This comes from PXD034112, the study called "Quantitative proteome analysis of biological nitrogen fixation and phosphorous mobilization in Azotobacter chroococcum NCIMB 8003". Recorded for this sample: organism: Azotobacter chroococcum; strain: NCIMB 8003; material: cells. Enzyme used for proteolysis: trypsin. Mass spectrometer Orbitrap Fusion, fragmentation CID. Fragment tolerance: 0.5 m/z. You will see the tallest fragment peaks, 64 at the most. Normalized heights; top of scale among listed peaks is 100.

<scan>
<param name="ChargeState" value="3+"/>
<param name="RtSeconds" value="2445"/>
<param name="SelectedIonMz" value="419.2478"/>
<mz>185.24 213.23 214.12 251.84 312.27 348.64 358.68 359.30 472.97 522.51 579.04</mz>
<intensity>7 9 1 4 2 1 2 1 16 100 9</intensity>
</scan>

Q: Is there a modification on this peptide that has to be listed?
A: The answer is no.

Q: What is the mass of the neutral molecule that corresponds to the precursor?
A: A neutral mass of 1254.722 Da follows from (m/z − 1.00728) × 3.

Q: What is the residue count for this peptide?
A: Its length is 11 residues.

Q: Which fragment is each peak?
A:
m/z 185.24: a2
m/z 213.23: b2
m/z 251.84: y4²⁺
m/z 312.27: b3
m/z 358.68: y6²⁺
m/z 472.97: y8²⁺
m/z 522.51: y9²⁺
m/z 579.04: y10²⁺

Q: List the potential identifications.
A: VLVLDVDNRGR (99%)

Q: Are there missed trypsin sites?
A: Cleavage was missed after R9, for a total of 1.

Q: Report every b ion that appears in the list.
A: b2 and b3.

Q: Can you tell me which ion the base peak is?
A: The ion observed at m/z 522.51 is y9²⁺. It represents the last 9 residues (VLDVDNRGR), charge 2+.